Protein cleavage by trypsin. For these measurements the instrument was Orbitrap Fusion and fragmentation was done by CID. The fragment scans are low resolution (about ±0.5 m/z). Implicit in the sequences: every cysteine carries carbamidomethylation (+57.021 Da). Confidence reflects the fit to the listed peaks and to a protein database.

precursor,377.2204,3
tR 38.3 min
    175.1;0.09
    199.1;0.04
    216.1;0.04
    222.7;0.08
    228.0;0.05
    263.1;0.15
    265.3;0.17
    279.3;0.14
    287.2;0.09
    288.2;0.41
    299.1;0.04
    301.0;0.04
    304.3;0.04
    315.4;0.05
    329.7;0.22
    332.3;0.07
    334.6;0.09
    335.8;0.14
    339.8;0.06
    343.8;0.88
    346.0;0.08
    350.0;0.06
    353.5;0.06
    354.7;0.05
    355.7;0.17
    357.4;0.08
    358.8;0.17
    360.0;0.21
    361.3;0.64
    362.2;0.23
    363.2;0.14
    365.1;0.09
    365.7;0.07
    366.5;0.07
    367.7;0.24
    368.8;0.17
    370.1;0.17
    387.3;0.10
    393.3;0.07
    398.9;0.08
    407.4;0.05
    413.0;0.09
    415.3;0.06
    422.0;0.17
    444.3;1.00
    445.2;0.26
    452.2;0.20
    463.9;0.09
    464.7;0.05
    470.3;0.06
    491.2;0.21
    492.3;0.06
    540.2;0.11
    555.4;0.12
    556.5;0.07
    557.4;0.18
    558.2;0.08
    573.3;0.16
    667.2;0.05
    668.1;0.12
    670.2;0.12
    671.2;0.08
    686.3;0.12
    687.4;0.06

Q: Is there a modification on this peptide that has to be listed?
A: None to report.

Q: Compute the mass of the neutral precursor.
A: 1128.639 Da, the result of (m/z minus 1.00728) times 3.

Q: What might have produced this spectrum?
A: {"ARTDLEGVLR": "99%"}

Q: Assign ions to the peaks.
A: 175.1 is y1 | 279.3 is b5^2+ | 287.2 is y5^2+ | 288.2 is y2 | 343.8 is b6^2+ or y6^2+ | 387.3 is y3 | 422.0 is b8^2+ | 444.3 is y4 | 445.2 is y4 isotope | 452.2 is y8^2+ | 557.4 is b5 | 558.2 is b5 isotope | 573.3 is y5 | 686.3 is b6 or y6

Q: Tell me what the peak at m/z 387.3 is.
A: m/z 387.3, ion y3, the last 3 residues (VLR), charge 1+.

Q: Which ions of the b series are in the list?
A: b5 and b8.

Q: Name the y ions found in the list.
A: y1, y2, y3, y4, y5 and y8.